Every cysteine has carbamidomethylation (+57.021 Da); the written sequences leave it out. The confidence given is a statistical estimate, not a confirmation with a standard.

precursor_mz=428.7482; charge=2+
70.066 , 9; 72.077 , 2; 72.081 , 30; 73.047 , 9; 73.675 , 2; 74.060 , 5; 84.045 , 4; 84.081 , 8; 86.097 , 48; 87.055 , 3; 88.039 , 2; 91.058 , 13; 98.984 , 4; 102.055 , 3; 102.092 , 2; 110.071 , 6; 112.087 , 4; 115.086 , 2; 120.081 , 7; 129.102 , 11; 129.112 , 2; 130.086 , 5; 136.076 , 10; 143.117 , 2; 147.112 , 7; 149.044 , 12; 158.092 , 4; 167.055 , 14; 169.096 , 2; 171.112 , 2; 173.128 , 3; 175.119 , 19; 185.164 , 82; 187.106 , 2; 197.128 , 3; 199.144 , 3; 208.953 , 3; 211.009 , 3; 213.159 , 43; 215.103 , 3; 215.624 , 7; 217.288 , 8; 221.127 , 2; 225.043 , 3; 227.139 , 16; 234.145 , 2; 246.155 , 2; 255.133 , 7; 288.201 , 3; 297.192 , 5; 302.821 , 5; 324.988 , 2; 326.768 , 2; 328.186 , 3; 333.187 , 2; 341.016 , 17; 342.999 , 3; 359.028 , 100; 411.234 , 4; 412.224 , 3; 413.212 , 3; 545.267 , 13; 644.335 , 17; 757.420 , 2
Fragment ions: 175.12 [y(1) +R], 246.16 [y(2) +A], 333.19 [y(3) +S], 215.62 [y(4)^2 +P], 545.27 [y(5) +D], 644.34 [y(6) +V], 757.42 [y(7) +L], 213.16 [b(2) +VL], 158.09 [y(1)-NH3], 413.21 [y(4)-NH3], 185.16 [a(2)], 187.11 [int. VD-CO], 215.10 [int. VD], 328.19 [int. LVD], 70.07 [imm. P], 72.08 [imm. V], 86.10 [imm. L/I], 88.04 [imm. D], 112.09 [imm. R-NH3], 129.11 [imm. R]
Candidate sequences:
* VLVDPSAR [secure]
PTMs: none; Calculated monoisotopic mass: 855.4814 Da; Share of listed intensity explained: 47%; From protein: Mannose-1-phosphate guanylyltransferase catalytic subunit beta (Gmppb, Q8BTZ7); Measured neutral mass: 855.482 Da; Residues whose order the peaks leave open: none

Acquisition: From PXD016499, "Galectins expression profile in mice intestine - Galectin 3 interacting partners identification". Sample: Mus musculus. Sample conditions: strain: C57BL/6; material: jejunum enterocytes. Proteolysis was carried out with trypsin. The experiment used HCD for fragmentation.